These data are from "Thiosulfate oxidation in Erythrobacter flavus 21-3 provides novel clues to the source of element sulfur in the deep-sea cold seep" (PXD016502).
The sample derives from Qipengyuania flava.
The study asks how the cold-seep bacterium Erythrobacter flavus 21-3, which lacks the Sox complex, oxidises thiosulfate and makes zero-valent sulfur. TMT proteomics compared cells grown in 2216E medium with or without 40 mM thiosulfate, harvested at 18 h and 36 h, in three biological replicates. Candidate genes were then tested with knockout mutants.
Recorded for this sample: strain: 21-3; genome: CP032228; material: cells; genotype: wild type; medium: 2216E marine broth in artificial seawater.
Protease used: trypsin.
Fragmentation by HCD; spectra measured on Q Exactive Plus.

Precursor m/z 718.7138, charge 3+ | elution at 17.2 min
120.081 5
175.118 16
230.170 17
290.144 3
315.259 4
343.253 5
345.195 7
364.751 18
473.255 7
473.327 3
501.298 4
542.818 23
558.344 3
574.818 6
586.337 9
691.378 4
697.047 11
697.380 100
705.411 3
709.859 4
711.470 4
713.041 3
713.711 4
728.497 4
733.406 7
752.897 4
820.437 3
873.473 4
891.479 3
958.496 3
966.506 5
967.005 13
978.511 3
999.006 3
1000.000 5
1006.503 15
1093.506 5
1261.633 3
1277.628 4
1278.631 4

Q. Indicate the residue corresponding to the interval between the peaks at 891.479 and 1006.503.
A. That is a gap of 115.024, so it matches aspartate (D) (residue mass 115.027).

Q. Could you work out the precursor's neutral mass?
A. 2153.120 Da, obtained as 3 × (m/z − 1.00728).

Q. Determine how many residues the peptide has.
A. Its length is 15 residues.

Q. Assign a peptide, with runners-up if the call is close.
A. (tmt)-DQLFSADM(ox)GSEPVK(tmt)R, probability 0.99

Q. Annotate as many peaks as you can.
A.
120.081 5 imm. F
175.118 16 y1
230.170 17 intact tag
290.144 3 ?
315.259 4 ?
343.253 5 ?
345.195 7 b1
364.751 18 y4^2
473.255 7 b2
473.327 3 ?
501.298 4 y7^2
542.818 23 y8-CH4SO^2
558.344 3 a3
574.818 6 y8^2
586.337 9 b3
691.378 4 ?
697.047 11 ?
697.380 100 prec-CH4SO^3
705.411 3 a4
709.859 4 ?
711.470 4 y4-NH3
713.041 3 prec-NH3^3
713.711 4 ?
728.497 4 y4
733.406 7 b4
752.897 4 ?
820.437 3 b5
873.473 4 b6-H2O
891.479 3 b6
958.496 3 ?
966.506 5 ?
967.005 13 ?
978.511 3 a7
999.006 3 ?
1000.000 5 ?
1006.503 15 b7
1093.506 5 ?
1261.633 3 ?
1277.628 4 ?
1278.631 4 ?

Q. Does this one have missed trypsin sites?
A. 1 (after K14).

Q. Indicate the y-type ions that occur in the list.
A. y1, y4, y7 and y8.